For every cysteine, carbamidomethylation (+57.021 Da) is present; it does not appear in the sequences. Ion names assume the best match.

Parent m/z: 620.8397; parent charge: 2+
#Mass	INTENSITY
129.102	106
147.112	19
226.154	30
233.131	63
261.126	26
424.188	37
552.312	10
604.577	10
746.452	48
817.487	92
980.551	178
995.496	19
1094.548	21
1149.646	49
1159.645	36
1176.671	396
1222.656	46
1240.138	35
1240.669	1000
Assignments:
147.112 y1 +K
746.452 y7
817.487 y8 +A
980.551 y9 +Y
261.126 b2 +M[Oxidation]L
424.188 b3 +Y
995.496 b9
129.102 y1-H2O
233.131 a2
1240.669 parent
Candidate sequences:
  M[Oxidation]LYAATRATVK (prob. 0.99)
Modifications: oxidation on M1
Molecular formula: C54H93N15O16S
Calculated monoisotopic mass: 1239.6645 Da
Mass error: +0.2 ppm
Bond coverage: 5 of 10
Source protein: Twinfilin-2 (TWF2, Q6IBS0)
Residues: 99-109
Species: Homo sapiens
Order not fixed by the main ion series: M1-L2, A5-T9

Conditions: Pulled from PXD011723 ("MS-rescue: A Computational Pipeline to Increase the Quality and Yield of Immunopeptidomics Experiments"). The specimen is from Homo sapiens. Experimental condition: strain: Jurkat; material: cells; health: T-cell acute lymphoblastic leukemia; treatment: lysis with Triton X-100; dose: 0.113% (w/v); detergent concentration: high relative to critical micelle concentration; extract: HLA class I immunoprecipitation (W6/32); fraction: pooled odd fractions. No protease was used to prepare these peptides. These spectra were measured on Orbitrap Fusion Lumos.